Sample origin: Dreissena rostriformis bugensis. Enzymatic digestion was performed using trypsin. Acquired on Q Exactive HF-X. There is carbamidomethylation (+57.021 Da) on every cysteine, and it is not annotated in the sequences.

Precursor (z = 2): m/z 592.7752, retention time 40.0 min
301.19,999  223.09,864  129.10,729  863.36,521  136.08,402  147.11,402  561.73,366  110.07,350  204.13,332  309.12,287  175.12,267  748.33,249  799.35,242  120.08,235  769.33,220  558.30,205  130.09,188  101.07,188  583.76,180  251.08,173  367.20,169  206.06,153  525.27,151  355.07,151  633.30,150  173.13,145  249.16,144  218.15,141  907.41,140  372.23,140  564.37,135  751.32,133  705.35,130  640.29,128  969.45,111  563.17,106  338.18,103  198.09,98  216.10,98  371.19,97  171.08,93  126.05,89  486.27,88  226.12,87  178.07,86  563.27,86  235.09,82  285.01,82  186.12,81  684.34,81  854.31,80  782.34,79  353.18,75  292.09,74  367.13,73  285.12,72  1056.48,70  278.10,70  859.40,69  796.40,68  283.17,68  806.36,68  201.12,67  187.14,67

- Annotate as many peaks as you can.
  - 147.11: y(1)
- 204.13: y(2)
- 367.20: y(3)
- 525.27: y(5)
- 640.29: y(6)
- 769.33: y(7)
- 969.45: y(9)
- 1056.48: y(10)
- 216.10: b(2)
- 129.10: y(1)-H2O
- 130.09: y(1)-NH3
- 186.12: y(2)-H2O
- 751.32: y(7)-H2O
- 198.09: b(2)-H2O
- 285.12: b(3)-H2O
- 101.07: a(1)
- 583.76: precursor-H2O^2+
- 136.08: imm Y

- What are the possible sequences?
  QSSIEDGTYGK
ID confidence: confident, 99%

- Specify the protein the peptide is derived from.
  Peroxisomal biogenesis factor 3 (DPMN_081211, A0A9D4B903, Dreissena polymorpha), residues 260 to 270.

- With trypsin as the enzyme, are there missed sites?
  Zero.

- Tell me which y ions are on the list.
  y1, y2, y3, y5, y6, y7, y9 and y10.

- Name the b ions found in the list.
  b2.